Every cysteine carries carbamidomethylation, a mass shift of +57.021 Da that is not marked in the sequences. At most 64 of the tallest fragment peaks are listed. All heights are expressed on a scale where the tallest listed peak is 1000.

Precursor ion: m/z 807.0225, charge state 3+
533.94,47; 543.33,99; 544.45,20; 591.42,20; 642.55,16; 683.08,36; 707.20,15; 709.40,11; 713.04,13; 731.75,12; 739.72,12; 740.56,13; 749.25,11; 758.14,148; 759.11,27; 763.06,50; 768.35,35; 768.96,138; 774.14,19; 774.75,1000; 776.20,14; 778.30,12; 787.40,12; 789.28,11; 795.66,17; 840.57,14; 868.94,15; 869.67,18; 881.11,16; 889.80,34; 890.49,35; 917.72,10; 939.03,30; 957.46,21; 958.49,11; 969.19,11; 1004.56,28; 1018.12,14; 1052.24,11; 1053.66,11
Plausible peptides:
#1 ANQATVKEDNS[+79.9663]DGDDHVPIASR | confident, 99%
Precursor mass error: +0.3 ppm
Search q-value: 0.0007
Observed mass: 2418.046 Da
Stretches of unproven order: A1-D9, N10-D12, G13-V17, P18-R22
Annotation: {"774.75": "precursor-H3PO4+++", "543.33": "y5", "533.94": "y10++", "683.08": "y13-H3PO4++", "1004.56": "y19-H3PO4++", "957.46": "b9", "544.45": "y5 M+1", "958.49": "b9 M+1"}

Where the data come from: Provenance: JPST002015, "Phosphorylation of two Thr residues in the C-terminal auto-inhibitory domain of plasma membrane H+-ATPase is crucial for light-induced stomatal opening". The sample originates from Arabidopsis thaliana. Experimental condition: material: guard cell protoplasts; extract: phosphopeptides (HAMMOC enrichment). The peptides come from proteins digested with trypsin. Spectra from LTQ Orbitrap. MS2 resolution: low (0.5 m/z tolerance).